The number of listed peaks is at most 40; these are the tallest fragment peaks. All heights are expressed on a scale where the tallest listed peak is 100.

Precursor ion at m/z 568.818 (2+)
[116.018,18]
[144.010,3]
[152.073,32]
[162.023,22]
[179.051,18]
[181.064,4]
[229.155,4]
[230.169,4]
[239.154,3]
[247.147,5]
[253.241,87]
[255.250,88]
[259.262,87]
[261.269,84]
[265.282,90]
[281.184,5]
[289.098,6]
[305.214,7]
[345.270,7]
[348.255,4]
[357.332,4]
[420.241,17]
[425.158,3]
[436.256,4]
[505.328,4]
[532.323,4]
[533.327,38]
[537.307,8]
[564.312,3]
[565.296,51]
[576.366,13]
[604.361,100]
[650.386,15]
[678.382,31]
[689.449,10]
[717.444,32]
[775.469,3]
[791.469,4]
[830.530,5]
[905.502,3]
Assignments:
179.051: y1 +C[Carbamidomethyl]
420.241: b1 +[TMTpro]-D
533.327: b2 +L
604.361: b3 +A
717.444: b4 +I
830.530: b5 +L
289.098: y2-H2O
505.328: a2
576.366: a3
689.449: a4
305.214: whole tag
Sequence: [TMTpro]-DLAILQC[Carbamidomethyl], probable, 90%; or [TMTpro]-DLALIQC[Carbamidomethyl], unlikely, 5%
Modified residues: a TMTpro tag on the N-terminus and carbamidomethylation on C7 | Chemical formula: C43[13C]7H86N10[15N]2O15S | Share of listed intensity explained: 27% | Bonds covered: 6 of 6 | Order taken from the database: none

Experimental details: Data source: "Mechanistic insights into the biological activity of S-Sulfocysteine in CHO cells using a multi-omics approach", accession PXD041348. organism=Cricetulus griseus. The sample: run type: fraction series; strain: CHO-K1 GS; material: cells; extract: tryptic peptides, high pH reversed-phase fraction; fraction: fraction 2. For digestion, trypsin was used. The instrument in this experiment was timsTOF Pro.